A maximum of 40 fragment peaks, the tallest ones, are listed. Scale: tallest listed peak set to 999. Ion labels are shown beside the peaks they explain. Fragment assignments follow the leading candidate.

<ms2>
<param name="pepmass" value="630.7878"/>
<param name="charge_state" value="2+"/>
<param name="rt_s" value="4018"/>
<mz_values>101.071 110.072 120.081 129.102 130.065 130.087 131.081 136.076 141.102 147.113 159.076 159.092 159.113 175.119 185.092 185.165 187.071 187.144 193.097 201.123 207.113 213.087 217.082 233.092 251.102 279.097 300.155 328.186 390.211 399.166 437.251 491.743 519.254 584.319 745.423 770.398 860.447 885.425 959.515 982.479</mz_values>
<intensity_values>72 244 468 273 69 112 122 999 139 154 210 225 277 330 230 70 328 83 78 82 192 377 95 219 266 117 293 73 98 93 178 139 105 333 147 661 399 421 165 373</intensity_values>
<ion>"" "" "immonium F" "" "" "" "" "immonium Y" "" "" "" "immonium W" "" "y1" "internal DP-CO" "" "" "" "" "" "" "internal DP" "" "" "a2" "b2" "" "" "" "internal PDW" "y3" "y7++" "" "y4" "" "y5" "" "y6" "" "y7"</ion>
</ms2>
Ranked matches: {"YDPDWFYVR": "99%"}
Modifications: none; Elemental formula: C62H77N13O16; Precursor error: -0.1 ppm; Share of listed intensity explained: 56%; Protein match: Small ribosomal subunit protein eS19A (RpS19a, P39018); Location: 48-56; Taxon: Drosophila melanogaster; Stretches of unproven order: Y1-D2, Y7-V8

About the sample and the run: The biological source of the sample is Drosophila melanogaster. Protein digestion was performed with trypsin. Spectra from Q Exactive, fragmentation method HCD.